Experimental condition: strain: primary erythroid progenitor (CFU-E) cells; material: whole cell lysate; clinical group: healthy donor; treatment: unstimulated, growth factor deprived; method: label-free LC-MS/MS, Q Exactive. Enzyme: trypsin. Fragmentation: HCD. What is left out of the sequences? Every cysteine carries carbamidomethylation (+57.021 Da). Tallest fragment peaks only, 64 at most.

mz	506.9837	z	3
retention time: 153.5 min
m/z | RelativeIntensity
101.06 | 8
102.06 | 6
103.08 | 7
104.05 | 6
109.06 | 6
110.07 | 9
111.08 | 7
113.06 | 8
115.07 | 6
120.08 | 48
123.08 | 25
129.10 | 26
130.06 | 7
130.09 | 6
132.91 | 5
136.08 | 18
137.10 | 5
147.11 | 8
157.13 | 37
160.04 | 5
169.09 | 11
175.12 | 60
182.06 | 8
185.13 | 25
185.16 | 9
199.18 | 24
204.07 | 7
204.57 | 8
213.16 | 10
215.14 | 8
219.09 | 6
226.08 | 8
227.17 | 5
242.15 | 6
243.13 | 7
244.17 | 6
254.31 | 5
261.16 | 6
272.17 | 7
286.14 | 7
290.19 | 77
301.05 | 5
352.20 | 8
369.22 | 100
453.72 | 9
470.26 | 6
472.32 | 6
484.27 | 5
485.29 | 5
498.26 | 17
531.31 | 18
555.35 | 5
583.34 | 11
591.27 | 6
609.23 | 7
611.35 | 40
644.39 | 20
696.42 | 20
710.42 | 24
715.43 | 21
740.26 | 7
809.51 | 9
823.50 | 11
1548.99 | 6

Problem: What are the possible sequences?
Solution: LLEQVLLVLEPPR, 0.90

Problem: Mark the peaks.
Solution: y1 = 175.12, y2 = 272.17, y3 = 369.22, y4 = 498.26, y5 = 611.35, y6 = 710.42, y7 = 823.50, b2 = 227.17, b4 = 484.27, b5 = 583.34, b6 = 696.42, b7 = 809.51, y3-NH3 = 352.20, a2 = 199.18, a5 = 555.35, Imm-E = 102.06